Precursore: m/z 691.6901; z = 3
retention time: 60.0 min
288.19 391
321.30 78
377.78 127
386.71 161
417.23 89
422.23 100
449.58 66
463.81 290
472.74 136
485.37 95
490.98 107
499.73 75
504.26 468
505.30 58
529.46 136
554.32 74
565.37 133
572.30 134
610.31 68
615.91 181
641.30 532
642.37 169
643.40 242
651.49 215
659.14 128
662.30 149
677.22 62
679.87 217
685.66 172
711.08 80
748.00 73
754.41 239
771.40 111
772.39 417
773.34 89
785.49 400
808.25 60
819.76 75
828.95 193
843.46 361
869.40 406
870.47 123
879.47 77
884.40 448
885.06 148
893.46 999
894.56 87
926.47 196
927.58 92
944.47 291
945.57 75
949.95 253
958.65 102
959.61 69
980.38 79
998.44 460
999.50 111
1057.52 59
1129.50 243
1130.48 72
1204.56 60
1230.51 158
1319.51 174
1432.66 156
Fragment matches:
- 893.46: b15 2+
- 641.30: y5
- 504.26: y4
- 998.44: y8
- 884.40: b15-H2O 2+
- 772.39: b6
- 869.40: y7
- 785.49: b13 2+
- 288.19: y2
- 843.46: b7
- 944.47: b8
- 463.81: b8-H2O 2+
- 949.95: b16 2+
- 1129.50: y9
- 643.40: b5
- 754.41: y6
- 651.49: y11 2+ or b11-H2O 2+
- 926.47: b8-H2O
- 828.95: b14 2+
- 615.91: y10 2+
- 1319.51: b11
- 685.66: precursor-H2O 3+
- 642.37: y5 13C
- 386.71: b6 2+
- 1230.51: y10
- 1432.66: b12
- 529.46: b9-H2O 2+
- 472.74: b8 2+
- 572.30: b4
- 565.37: y9 2+
- 870.47: y7 13C
- 999.50: y8 13C
- 422.23: b7 2+
- 485.37: b3
- 927.58: b8-H2O 13C
- 773.34: b6 13C
- 417.23: y3
- 980.38: y8-H2O
- 321.30: y5 2+
- 499.73: y8 2+
- 945.57: b8 13C
- 554.32: b4-H2O
- 1130.48: y9 13C
- 1204.56: b10
- 1057.52: b9-H2O
- 505.30: y4 13C
Candidate: [TMT6plex]-ALASAEATMEDLHSEIR 0.99
Elemental formula: C84[13C]4H146N23[15N]O31S; Calculated monoisotopic mass: 2072.0411 Da; Precursor error: +3.5 ppm; Bonds covered: 14 of 16; Protein's organism: Mus musculus; Neutral mass: 2072.048 Da; Order taken from the database: A1-A3

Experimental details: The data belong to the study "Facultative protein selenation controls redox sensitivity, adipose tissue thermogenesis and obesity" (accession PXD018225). Species of origin: Mus musculus. The proteins were cleaved with trypsin. Acquired on LTQ Orbitrap Velos with CID. Low-resolution MS/MS; allow 0.5 m/z on fragment masses.